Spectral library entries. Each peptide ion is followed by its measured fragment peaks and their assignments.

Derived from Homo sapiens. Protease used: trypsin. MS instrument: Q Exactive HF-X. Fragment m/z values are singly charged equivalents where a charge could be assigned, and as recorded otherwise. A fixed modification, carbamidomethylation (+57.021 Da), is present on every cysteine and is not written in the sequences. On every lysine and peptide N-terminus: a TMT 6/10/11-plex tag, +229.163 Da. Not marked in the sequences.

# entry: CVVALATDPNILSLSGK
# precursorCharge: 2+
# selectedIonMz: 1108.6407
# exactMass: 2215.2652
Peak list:
101.553   1
140.491   1
141.235   1
173.150   1
173.208   1
175.156   2
176.160   4
176.166   1
184.109   1 PN-28 internal
188.160   3
212.103   9 PN internal
222.507   1
230.170   41 cleaved tag
230.177   3
270.181   2 VVA internal
271.660   1
304.030   2
325.187   8 PNI internal
327.130   2 DPN internal
362.206   11 a1
376.145   1
376.276   12 y1
390.201   52 b1
398.259   3
409.302   1
433.298   21 y2
438.272   2 PNIL internal
461.275   16 a2
489.270   56 b2
520.330   31 y3
525.303   2 PNILS internal
547.253   1
553.297   2
560.344   9 a3
571.922   1
588.339   61 b3
612.298   3
628.342   1
631.381   5 a4
633.414   15 y4
659.376   95 b4
683.361   1
692.879   2
720.447   38 y5
744.466   2 a5
765.417   1
772.460   55 b5
833.530   21 y6
835.440   1
838.471   1
843.500   30 b6
900.527   1
911.120   1
944.543   11 b7
946.614   8 y7
999.588   2
1041.557   5 b8-18
1059.572   58 b8
1060.657   2 y8
1091.627   2
1100.139   3
1103.303   3
1139.696   5 y9-18
1157.710   100 y9
1166.038   1
1270.668   4 b10
1273.737   6
1373.781   13 y11
1384.757   1
1444.597   1
1444.819   16 y12
1557.917   2 y13
1558.897   5
1584.388   2
1628.938   7 y14
2059.142   2
2216.278   55 prec
How sure: 0.99

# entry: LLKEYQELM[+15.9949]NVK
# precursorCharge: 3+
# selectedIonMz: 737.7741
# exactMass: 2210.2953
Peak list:
136.076   1 Y immonium
159.139   2
173.149   3
175.119   1
176.159   2
176.166   2
186.153   1
188.159   1
188.166   1
218.150   2
230.170   20 cleaved tag
230.176   8
301.242   2
315.258   4 a1
317.217   1
320.226   1
329.238   2
343.254   8 b1
376.276   21 y1
431.284   1
456.339   5 b2
475.345   8 y2
544.367   1
572.362   2 y3-17
586.374   1
589.389   13 y3
620.314   9
645.404   2
655.473   2
672.426   18 y4-64
710.440   1
784.516   2
785.511   10 y5-64
785.602   2 a3
813.598   6 b3
849.507   1 y5
855.514   4
914.552   5 y6-64
914.645   7 a4
942.641   19 b4
947.579   2
951.579   1
1020.562   2
1042.610   3 y7-64
1075.638   2
1077.711   12 a5
1079.641   1
1105.705   13 b5
1105.713   2
1122.731   4
1176.685   1
1205.675   9 y8-64
1205.769   11 a6
1233.764   28 b6
1276.807   2
1334.707   2
1334.811   20 a7
1362.806   51 b7
1405.849   2
1447.896   11 a8
1475.891   25 b8
1514.837   1
1532.912   1
1558.928   10 b9-64
1601.933   3
1618.961   2
1622.924   2 b9
1627.950   1
1644.972   1
1655.944   1
1672.967   13 b10-64
1691.976   4 y10-64
1736.967   2 b10
1744.037   1
1772.039   4 b11-64
1790.056   2
1805.060   7 y11-64
1814.030   1
1831.052   6
1837.058   2
1918.144   7
1955.129   1
1972.160   10
1976.166   4
1989.182   42
1993.185   18
2005.210   6
2053.179   5
2057.183   2
2076.266   8
2077.235   5
2105.268   1
2130.286   18
2147.310   100
2178.267   1
2196.283   8
2211.305   9 prec
How sure: 0.99

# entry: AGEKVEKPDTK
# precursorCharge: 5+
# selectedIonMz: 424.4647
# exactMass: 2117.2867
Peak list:
102.056   13 E immonium
104.053   1
110.072   9
112.051   1
112.088   3
120.082   4
133.044   2
136.077   2
156.124   1
157.126   6
157.134   1
158.093   4
173.151   2
175.120   18
176.161   3
185.093   5
186.154   2
188.161   3
213.088   9
214.224   6
215.140   2
229.120   1
229.168   3
230.172   100 cleaved tag
230.179   3
234.125   1
245.126   1
245.183   7
248.182   3
259.142   2
273.214   2 a1
301.209   4 b1
313.249   10
330.272   8
343.257   5
351.714   2
358.231   15 b2
376.278   26 y1
384.250   2
386.263   5
392.751   16
402.758   3
422.270   2
429.794   3
465.312   3
473.332   4
477.327   22 y2
487.275   11 b3
487.311   10
504.303   2
514.834   3 y5-18^2+
522.830   3
560.401   15
561.360   2
572.373   8
574.344   13 y3-18
592.355   20 y3
595.365   1
628.384   5
671.398   15 y4-18
674.423   3
686.408   3
689.407   39 y4
692.408   4
693.417   8
733.538   3
785.506   64
816.540   26 a4
826.524   5 b4-18
830.488   2
844.535   93 b4
897.602   2
914.519   1
915.610   22 a5
917.531   2
932.549   1
940.506   1
943.602   32 b5
1010.630   5
1029.661   6
1046.668   15 y5
1052.682   2
1072.648   18 b6
1089.675   6
1115.683   6
1139.689   2
1157.701   7 y6-18
1171.748   3
1175.714   8 y6
1208.805   9
1226.770   2
1243.786   20
1270.797   20
1271.871   3
1273.783   14
1383.905   8
1401.913   71 a7
1411.897   5 b7-18
1429.908   51 b7
1641.990   6 b9
How sure: 0.99

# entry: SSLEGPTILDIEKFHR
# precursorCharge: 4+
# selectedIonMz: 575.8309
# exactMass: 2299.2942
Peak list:
102.055   8 E immonium
110.071   13 H immonium
112.087   1 R-17 immonium
116.071   2
120.081   5 F immonium
136.076   15
143.118   1
155.082   4 GP internal
158.092   4 y1-17
169.134   2
171.113   5 PT-28 internal
173.150   2
175.119   23 y1
176.160   2
181.097   3 PT-18 internal
187.144   4 TI-28 internal
188.160   1
197.128   3 TI-18 internal
199.108   6 PT internal
201.124   2 SL internal
210.025   2
210.124   2
212.103   2
213.087   2
215.139   2 TI internal
227.102   5
228.134   2
230.170   32 cleaved tag
238.119   6 GPT-18 internal
248.180   4
256.129   4 GPT internal
301.243   4
312.178   2 y2
317.202   4 b1
323.208   2
329.238   5
376.239   3 a2
376.276   14
386.223   2 b2-18
400.275   2
404.234   21 b2
433.297   4
442.240   2
444.810   2
445.265   3
447.312   3
463.307   3
474.324   3
476.307   2
489.323   12 a3
499.307   3 b3-18
505.319   2
516.337   2
517.319   26 b3
544.334   8
547.341   4
558.342   2
618.366   5 a4
628.399   5
635.361   2 y8-17^2+
643.402   8
646.361   26 b4
660.424   2
675.461   1
685.372   3 b5-18
688.462   2
703.382   29 b5
714.438   2
727.467   6
742.433   2 y10-17^2+
816.503   7 y4
822.529   5
828.482   2
883.473   7 b7-18
886.519   7
901.484   6 b7
945.548   5 y5
950.552   2
987.534   3
993.636   2
994.639   9
1000.693   4
1058.631   35 y6
1086.710   3
1128.615   2
1137.751   2
1150.767   100
1156.634   3 y7-17
1173.658   37 y7
1242.697   2
1286.742   60 y8
1399.826   24 y9
1500.874   21 y10
1510.858   4
1597.927   4 y11
1636.928   2 y12-18
1708.022   2
1726.047   18
2145.262   2
2301.215   46
How sure: 0.99